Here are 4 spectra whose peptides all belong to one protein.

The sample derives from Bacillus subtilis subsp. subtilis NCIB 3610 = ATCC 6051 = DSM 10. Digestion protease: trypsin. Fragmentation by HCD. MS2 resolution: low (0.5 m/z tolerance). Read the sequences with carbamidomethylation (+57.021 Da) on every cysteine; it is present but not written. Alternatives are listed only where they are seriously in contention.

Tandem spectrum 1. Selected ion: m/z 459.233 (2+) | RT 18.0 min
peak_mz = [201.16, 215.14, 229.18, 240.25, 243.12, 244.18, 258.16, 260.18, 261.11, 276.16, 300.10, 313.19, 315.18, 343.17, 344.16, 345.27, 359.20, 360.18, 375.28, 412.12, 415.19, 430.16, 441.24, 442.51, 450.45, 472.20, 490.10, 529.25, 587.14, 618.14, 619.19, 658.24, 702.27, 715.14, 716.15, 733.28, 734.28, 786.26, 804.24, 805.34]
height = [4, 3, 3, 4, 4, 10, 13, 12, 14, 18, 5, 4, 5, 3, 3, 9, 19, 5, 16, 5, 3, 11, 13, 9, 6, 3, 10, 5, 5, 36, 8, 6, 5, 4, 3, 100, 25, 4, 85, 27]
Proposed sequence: IADGADVEK
Confidence: confident
Assignments: 733.28 = y7; 804.24 = y8; 618.14 = y6; 805.34 = y8 isotope; 734.28 = y7 isotope; 276.16 = y2; 375.28 = y3; 258.16 = y2-18; 490.10 = y4; 619.19 = y6 isotope; 300.10 = b3; 786.26 = y8-18; 715.14 = y7-18; 472.20 = y4-18

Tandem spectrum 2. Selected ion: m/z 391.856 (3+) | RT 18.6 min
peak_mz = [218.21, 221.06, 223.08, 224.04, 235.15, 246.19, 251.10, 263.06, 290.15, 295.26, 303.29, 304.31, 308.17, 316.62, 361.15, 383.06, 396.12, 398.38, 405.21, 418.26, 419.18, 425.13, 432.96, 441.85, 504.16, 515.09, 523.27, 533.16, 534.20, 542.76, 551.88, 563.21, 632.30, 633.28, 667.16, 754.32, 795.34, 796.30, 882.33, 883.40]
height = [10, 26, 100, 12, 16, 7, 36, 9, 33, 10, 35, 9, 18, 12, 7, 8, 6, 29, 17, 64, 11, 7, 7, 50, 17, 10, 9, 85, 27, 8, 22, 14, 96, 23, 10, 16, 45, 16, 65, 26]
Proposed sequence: AGYSYVDDRK
Confidence: confident
Assignments: 632.30 = y5; 533.16 = y4; 882.33 = y7; 418.26 = y3; 441.85 = y7^2+; 795.34 = y6; 303.29 = y2; 398.38 = y6^2+; 534.20 = y4 isotope; 883.40 = y7 isotope; 633.28 = y5 isotope; 551.88 = y9^2+; 796.30 = y6 isotope; 316.62 = y5^2+; 419.18 = y3 isotope; 523.27 = y8^2+; 542.76 = y9-18^2+; 432.96 = y7-18^2+; 361.15 = b4-18

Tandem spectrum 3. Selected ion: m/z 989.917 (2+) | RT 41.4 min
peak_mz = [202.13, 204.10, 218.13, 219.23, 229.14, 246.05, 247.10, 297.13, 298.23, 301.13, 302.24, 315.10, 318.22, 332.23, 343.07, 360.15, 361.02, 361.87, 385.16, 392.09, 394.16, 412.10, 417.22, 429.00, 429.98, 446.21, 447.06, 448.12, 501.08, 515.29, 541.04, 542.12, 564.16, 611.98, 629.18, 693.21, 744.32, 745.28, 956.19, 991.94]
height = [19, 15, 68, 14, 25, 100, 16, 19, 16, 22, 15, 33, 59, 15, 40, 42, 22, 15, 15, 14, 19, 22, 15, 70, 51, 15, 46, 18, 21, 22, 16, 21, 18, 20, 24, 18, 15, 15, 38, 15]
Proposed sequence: NMNSIADDYFDEM[+15.9949]VNGK
Confidence: confident
Assignments: 246.05 = b2; 429.00 = b4-18; 218.13 = a2; 318.22 = y3; 447.06 = b4; 360.15 = b3; 343.07 = b3-17; 229.14 = b2-17; 301.13 = y3-17; 542.12 = b5-18; 564.16 = y5; 693.21 = y6; 448.12 = b4 isotope; 204.10 = y2; 332.23 = a3; 417.22 = y4

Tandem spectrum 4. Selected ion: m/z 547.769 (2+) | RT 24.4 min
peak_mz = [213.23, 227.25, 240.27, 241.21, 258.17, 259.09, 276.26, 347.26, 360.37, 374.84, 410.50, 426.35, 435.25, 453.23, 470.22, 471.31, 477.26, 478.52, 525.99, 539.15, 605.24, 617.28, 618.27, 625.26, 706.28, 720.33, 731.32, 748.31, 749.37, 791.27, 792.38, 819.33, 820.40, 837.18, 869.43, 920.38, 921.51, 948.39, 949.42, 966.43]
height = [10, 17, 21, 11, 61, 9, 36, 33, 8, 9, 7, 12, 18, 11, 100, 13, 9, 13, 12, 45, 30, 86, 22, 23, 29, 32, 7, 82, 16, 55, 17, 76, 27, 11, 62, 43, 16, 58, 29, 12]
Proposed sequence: RTPDFMAEK
Confidence: confident
Assignments: 470.22 = b4; 617.28 = b5; 748.31 = b6; 819.33 = b7; 258.17 = b2; 948.39 = b8; 539.15 = precursor-18^2+; 276.26 = y2; 347.26 = y3; 949.42 = b8 isotope; 820.40 = b7 isotope; 625.26 = y5; 618.27 = b5 isotope; 749.37 = b6 isotope; 471.31 = b4 isotope; 453.23 = b4-17; 374.84 = b6^2+; 731.32 = b6-17

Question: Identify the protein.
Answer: Alkaline phosphatase 3 (phoB, P19405).

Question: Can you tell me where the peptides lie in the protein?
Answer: NMNSIADDYFDEMVNGK (167-183), AGYSYVDDRK (211-220), RTPDFMAEK (348-356), IADGADVEK (357-365).

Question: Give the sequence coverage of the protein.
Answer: In residues: 45 of 462, or 10%.